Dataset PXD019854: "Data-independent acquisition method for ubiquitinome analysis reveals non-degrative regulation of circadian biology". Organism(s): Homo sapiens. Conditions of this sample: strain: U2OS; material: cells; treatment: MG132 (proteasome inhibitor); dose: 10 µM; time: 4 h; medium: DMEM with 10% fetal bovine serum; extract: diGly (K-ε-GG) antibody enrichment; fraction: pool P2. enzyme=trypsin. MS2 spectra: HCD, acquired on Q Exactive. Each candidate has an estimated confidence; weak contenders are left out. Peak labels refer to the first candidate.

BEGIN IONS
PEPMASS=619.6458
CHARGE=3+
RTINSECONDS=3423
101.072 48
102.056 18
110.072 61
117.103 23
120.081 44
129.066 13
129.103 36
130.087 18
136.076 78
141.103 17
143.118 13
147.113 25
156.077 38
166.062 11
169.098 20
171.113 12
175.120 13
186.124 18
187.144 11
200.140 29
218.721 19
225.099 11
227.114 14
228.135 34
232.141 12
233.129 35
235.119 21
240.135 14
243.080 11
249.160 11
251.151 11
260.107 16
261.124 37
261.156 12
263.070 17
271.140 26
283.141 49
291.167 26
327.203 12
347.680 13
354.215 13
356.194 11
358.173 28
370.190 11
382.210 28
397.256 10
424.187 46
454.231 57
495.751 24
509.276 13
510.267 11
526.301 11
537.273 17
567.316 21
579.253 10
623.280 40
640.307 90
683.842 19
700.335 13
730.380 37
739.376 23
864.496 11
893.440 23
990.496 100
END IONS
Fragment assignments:
101.072 → imm Q
129.103 → y1-18
130.087 → y1-17
136.076 → imm Y
147.113 → y1
283.141 → internal-PAN
291.167 → y3
358.173 → b2
370.190 → b6(2+)
382.210 → internal-PANV
424.187 → internal-PYY
454.231 → y4
495.751 → y8(2+)
510.267 → internal-PANVQ
537.273 → internal-PYYL
567.316 → y5
623.280 → b5-17
640.307 → b5
700.335 → internal-PYYLY
730.380 → y6
739.376 → b6
893.440 → y7
990.496 → y8
ID: DK[GG]PANVQPYYLYGSK
Est. probability: 0.99
Calculated monoisotopic mass: 1855.9105 Da; Error: +2.7 ppm; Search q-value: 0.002; Protein: Cytoplasmic FMR1-interacting protein 2 (CYFIP2, Q96F07); Protein's organism: Homo sapiens; Observed mass: 1855.916 Da